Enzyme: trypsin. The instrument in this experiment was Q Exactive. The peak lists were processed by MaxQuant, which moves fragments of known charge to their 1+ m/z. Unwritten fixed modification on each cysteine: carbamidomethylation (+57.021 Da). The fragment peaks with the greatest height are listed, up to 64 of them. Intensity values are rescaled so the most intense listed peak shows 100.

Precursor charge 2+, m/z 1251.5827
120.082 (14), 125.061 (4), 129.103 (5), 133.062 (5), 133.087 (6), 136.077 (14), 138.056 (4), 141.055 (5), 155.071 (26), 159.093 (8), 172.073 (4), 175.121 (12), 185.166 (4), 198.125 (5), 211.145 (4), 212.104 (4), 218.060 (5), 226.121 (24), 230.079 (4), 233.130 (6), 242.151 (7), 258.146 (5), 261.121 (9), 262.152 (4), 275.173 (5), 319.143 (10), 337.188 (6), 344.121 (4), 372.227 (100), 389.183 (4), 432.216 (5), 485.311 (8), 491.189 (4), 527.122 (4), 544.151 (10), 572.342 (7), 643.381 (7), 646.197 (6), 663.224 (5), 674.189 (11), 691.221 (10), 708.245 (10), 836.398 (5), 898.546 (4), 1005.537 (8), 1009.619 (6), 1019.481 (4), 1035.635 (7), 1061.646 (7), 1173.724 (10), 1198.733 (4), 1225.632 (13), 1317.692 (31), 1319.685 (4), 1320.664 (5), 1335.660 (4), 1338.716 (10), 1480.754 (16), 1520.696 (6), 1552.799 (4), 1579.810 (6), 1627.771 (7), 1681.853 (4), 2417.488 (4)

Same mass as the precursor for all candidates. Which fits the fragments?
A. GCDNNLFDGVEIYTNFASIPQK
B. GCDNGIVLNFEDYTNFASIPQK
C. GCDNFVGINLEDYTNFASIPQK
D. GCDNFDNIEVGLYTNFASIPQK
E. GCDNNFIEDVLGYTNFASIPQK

Option E. Matched ions (b and y): 8 for A, 7 for B, 7 for C, 8 for D and 12 for E.

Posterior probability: 99%
Annotation: 275.173 y2, 372.227 y3, 485.311 y4, 572.342 y5, 643.381 y6, 1005.537 y9, 1225.632 y11, 1338.716 y12, 1552.799 y14, 1681.853 y15, 218.060 b2, 708.245 b6, 129.103 y1-18, 258.146 y2-17, 544.151 b5-17, 691.221 b6-17, 198.125 internal-PQ-28, 211.145 internal-IP, 226.121 internal-PQ, 230.079 internal-DN, 344.121 internal-DNN, 491.189 internal-DNNF, 120.082 imm F, 136.077 imm Y